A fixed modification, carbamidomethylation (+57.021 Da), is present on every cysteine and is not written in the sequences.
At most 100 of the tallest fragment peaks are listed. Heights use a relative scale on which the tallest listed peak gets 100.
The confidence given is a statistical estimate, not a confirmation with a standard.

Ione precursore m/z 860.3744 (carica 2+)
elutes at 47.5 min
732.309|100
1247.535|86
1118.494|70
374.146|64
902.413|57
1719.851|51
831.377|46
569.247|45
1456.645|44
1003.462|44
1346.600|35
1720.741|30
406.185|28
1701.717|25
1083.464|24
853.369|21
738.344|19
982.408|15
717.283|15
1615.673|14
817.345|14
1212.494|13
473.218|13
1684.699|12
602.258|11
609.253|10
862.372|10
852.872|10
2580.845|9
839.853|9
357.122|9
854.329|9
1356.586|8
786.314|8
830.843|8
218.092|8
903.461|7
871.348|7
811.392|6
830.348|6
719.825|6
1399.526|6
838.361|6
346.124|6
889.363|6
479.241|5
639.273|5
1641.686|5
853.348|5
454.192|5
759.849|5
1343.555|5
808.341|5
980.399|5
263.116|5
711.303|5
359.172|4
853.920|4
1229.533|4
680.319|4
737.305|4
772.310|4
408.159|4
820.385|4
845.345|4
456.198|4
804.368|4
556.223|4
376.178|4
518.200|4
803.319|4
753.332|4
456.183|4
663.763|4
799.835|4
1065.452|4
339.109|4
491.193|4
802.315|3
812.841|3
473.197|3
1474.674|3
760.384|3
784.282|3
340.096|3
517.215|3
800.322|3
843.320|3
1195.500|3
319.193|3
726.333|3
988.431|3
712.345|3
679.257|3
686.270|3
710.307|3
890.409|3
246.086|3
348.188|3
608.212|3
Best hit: NMRAEDTAVYYCAR (prob. 85%)
Modifications: only the fixed ones
Monoisotopic mass: 1718.7505 Da
Precursor error: -9.4 ppm
Share of listed intensity explained: 43%
Bond coverage: 9 of 13
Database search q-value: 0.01
Source protein: Ig heavy chain Mem5-like (LOC113072693, A0A6P6MYM5)
Measured neutral mass: 1718.734 Da
Peaks accounted for: {"a2": 218.09, "internal EDT": 346.12, "y3": 406.19, "b4-17": 456.20, "y4": 569.25, "y5": 732.31, "y6": 831.38, "y7": 902.41, "y8": 1003.46, "y9": 1118.49, "y10": 1247.54, "y12-18": 1456.65, "y12": 1474.67}
Another precursor seems to contribute: VEFMETEDVCSSASK (2+), giving y5 479.24, y6 639.27, y7 738.34, y8 853.37, y9 982.41, y10 1083.46, y11 1212.49

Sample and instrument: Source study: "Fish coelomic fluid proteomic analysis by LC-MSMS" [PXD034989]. The peptides result from digestion with trypsin. Tandem mass spectra were obtained on timsTOF Pro.